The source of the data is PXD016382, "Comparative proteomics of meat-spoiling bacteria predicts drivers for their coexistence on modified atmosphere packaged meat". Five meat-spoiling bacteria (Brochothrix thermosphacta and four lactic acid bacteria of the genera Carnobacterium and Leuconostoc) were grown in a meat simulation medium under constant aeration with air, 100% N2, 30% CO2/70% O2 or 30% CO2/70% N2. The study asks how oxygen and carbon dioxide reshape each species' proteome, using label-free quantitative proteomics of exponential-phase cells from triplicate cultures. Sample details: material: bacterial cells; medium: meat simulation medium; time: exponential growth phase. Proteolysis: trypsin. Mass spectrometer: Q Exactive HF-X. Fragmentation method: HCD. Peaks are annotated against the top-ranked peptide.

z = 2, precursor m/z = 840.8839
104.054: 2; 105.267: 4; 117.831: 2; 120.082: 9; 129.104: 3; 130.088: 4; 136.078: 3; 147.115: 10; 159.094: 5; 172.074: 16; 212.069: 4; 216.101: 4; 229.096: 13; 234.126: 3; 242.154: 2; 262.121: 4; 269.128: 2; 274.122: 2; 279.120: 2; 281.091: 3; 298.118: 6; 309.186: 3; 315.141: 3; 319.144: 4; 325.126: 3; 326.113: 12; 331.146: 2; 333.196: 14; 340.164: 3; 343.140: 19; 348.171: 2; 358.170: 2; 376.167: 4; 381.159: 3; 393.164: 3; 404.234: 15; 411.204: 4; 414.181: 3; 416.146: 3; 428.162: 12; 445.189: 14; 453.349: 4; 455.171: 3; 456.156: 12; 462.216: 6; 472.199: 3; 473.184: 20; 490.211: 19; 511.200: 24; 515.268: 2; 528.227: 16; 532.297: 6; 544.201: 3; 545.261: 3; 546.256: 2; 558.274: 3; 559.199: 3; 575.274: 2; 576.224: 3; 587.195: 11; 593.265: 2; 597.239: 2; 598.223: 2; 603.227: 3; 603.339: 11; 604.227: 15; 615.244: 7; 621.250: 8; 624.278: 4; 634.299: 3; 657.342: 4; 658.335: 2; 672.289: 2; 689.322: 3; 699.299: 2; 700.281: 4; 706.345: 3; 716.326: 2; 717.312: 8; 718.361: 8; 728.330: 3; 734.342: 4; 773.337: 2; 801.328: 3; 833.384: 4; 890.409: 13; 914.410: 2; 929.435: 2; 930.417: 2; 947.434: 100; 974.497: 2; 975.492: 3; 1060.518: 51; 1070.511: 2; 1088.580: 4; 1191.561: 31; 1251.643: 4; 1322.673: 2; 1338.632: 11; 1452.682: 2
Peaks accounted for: {"y1": 147.115, "y2": 333.196, "y3": 404.234, "y4": 532.297, "y6": 718.361, "y7": 833.384, "y8": 890.409, "y9": 947.434, "y10": 1060.518, "y11": 1191.561, "y12": 1338.632, "y13": 1452.682, "b2": 172.074, "b3": 229.096, "b4": 343.140, "b5": 490.211, "b6": 621.250, "b7": 734.342, "y1-H2O": 129.104, "y1-NH3": 130.088, "y4-NH3": 515.268, "b3-NH3": 212.069, "b4-H2O": 325.126, "b4-NH3": 326.113, "b5-H2O": 472.199, "b5-NH3": 473.184, "b6-NH3": 604.227, "b7-H2O": 716.326, "b7-NH3": 717.312, "a5": 462.216, "a7": 706.345, "NF-CO internal": 234.126, "NF internal": 262.121, "FM internal": 279.120, "GNF internal": 319.144, "GGNF internal": 376.167, "NFM internal": 393.164, "immonium M": 104.054, "immonium F": 120.082, "immonium W": 159.094}
Best hit: NGGNFMIGGDDAQAWK
P(correct): 99%
Elemental formula: C72H105N21O24S; Calculated mass: 1679.7362 Da; Matched intensity: 65%; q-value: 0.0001; Source protein: Decarboxylating 6-phosphogluconate dehydrogenase (gnd, A0AB35G114)